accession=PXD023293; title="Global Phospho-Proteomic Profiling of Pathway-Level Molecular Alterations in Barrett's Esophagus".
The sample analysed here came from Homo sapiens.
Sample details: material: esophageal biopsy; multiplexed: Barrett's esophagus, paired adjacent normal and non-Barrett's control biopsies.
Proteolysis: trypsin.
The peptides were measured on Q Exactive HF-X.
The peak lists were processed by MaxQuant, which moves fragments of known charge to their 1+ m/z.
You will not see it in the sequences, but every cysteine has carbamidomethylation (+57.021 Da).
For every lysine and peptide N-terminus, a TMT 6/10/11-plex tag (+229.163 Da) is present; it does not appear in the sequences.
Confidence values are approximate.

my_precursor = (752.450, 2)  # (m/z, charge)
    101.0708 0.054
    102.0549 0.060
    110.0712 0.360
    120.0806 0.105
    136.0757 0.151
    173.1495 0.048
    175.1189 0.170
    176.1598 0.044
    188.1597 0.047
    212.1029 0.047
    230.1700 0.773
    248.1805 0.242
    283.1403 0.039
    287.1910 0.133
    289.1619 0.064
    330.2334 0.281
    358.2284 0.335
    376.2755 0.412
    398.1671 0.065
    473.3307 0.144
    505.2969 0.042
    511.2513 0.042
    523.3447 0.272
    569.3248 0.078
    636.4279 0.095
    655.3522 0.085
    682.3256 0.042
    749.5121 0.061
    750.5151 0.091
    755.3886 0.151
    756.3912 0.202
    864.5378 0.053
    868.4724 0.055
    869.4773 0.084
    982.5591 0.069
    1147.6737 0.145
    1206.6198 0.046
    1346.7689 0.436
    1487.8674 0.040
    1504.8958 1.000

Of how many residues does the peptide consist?
10 residues long.

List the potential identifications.
GAPNADLIFK (99%)

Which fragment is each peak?
y1 at 376.2755, y2 at 523.3447, y3 at 636.4279, y4 at 749.5121, y5 at 864.5378, b1 at 287.1910, b2 at 358.2284, b4 at 569.3248, b6 at 755.3886, b7 at 868.4724, a2 at 330.2334, int(APN) at 283.1403, int(PNAD) at 398.1671, int(PNADL) at 511.2513, imm(F) at 120.0806, whole tag at 230.1700

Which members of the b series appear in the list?
b1, b2, b4, b6 and b7.

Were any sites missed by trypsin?
None.